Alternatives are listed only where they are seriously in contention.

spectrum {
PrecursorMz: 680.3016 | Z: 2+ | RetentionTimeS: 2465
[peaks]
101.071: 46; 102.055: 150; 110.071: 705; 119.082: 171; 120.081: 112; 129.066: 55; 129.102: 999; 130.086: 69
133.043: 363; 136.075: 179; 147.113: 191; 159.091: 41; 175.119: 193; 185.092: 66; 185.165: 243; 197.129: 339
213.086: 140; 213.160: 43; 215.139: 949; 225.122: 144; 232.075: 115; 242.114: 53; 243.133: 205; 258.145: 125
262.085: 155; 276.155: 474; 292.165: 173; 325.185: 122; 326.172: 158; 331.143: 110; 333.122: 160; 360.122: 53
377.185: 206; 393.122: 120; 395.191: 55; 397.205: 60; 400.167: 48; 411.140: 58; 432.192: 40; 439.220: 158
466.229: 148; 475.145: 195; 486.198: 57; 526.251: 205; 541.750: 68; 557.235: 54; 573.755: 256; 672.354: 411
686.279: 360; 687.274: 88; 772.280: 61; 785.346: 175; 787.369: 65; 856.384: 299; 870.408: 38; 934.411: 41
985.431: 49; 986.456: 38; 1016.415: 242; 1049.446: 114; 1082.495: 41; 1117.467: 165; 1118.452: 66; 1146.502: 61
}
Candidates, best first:
1) ELTC[Carbamidomethyl]AVC[Carbamidomethyl]SYKE - 99%
Modified residues: carbamidomethylation on C4 and carbamidomethylation on C7
Explained intensity: 43%
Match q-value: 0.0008
Order not fixed by the main ion series: E1-L2, K10-E11
Peak assignments: a1 at 102.055, C(cam) immonium at 133.043, Y immonium at 136.075, a2 at 215.139, b2-H2O at 225.122, b2 at 243.133, y2-H2O at 258.145, y2 at 276.155, b3-H2O at 326.172, internal C[Carbamidomethyl]AV at 331.143, internal TC[Carbamidomethyl]A at 333.122, internal TC[Carbamidomethyl]AV at 432.192, y3 at 439.220, b4-H2O at 486.198, y4 at 526.251, b5-H2O at 557.235, y5 at 686.279, y6 at 785.346, y7 at 856.384, y8 at 1016.415, y9 at 1117.467
Likely also present: LVPDM[Oxidation]DPAEVEK, 2+, precursor 679.83. Ions: y1 at 147.113, b2 at 213.160, y6 at 672.354, y8 at 934.411, y9 at 1049.446, y10 at 1146.502

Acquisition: The sample comes from Dreissena polymorpha. Proteins were subjected to digestion with trypsin. MS used: Q Exactive HF.